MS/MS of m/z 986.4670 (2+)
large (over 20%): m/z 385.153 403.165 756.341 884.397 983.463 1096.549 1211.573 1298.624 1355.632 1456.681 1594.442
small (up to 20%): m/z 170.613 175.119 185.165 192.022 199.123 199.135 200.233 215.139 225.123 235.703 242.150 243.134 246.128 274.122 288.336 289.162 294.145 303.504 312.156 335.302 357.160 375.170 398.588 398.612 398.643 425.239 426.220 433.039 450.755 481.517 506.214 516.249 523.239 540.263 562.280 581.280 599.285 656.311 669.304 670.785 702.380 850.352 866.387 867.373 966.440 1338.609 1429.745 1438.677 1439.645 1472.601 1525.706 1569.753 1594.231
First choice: ELC[+57.0215]LTGSDLVQSENHNR
Reliability: almost certain, 99%
Chemical formula: C79H130N26O31S; Calculated mass: 1970.9116 Da; Precursor error: +4.0 ppm; Matched intensity: 79%; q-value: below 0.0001; Protein: Spectrin alpha chain (A0A5K4F8H0); Position in protein: 1875-1891; Protein's organism: Schistosoma mansoni; Measured neutral mass: 1970.919 Da; Order not fixed by the main ion series: E1-L2, G6-S7
Interpreted peaks: 175.119 (y1) | 289.162 (y2) | 426.220 (y3) | 540.263 (y4) | 669.304 (y5) | 756.341 (y6) | 884.397 (y7) | 983.463 (y8) | 1096.549 (y9) | 1211.573 (y10) | 1355.632 (y12) | 1456.681 (y13) | 1569.753 (y14) | 243.134 (b2) | 403.165 (b3) | 516.249 (b4) | 523.239 (y4-17) | 866.387 (y7-18) | 867.373 (y7-17) | 966.440 (y8-17) | 1338.609 (y12-17) | 1438.677 (y13-18) | 1439.645 (y13-17) | 225.123 (b2-18) | 385.153 (b3-18) | 599.285 (b5-18) | 656.311 (b6-18) | 215.139 (a2) | 375.170 (a3) | 246.128 (internal-LC[+57.0215]-28) | 274.122 (internal-LC[+57.0215])

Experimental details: The sample was taken from Schistosoma mansoni. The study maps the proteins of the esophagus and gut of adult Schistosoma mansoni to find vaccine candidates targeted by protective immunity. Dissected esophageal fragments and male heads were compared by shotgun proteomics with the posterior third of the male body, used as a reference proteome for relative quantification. Conditions of this sample: material: esophageal fragment; time: adult, 45 days after mouse infection. Digestion was done with trypsin.